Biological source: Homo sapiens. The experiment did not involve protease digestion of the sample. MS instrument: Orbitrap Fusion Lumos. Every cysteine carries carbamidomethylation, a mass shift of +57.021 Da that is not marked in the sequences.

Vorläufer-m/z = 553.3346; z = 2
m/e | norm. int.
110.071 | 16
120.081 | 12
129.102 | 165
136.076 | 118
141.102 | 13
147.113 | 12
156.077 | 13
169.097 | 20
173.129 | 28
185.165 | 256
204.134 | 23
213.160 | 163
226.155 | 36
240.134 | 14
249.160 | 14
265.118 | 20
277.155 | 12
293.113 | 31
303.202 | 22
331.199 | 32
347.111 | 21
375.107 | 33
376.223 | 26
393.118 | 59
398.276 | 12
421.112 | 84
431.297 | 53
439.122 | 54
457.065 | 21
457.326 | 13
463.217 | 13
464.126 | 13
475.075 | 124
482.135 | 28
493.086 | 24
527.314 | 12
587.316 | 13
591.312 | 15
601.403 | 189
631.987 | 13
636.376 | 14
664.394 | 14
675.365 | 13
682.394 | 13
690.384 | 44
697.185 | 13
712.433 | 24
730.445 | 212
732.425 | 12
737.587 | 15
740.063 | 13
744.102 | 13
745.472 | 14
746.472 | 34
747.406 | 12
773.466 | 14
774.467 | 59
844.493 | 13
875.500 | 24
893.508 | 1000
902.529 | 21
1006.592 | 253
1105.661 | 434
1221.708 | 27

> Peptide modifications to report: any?
The answer is no.

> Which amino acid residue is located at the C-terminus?
K, lysine.

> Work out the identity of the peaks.
y1-H2O	129.10
imm(Y)	136.08
y1	147.11
a2	185.17
y2	204.13
b2	213.16
internal-LY-CO	249.16
internal-YE-CO	265.12
internal-LY	277.16
internal-YE	293.11
y3	303.20
b3	376.22
internal-GIKV	398.28
y4	431.30
internal-LYEG	463.22
y6	601.40
b6	675.37
y7-H2O	712.43
y7	730.45
y8-H2O	875.50
y8	893.51
b8	902.53
y9	1006.59
p	1105.66

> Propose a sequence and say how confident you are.
VLYEGIKVGK
Confidence in the match: 99%
Alternatives: nothing close

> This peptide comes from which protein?
Protein SLC31A2 (SLC31A2, O15432), residues 38 to 47.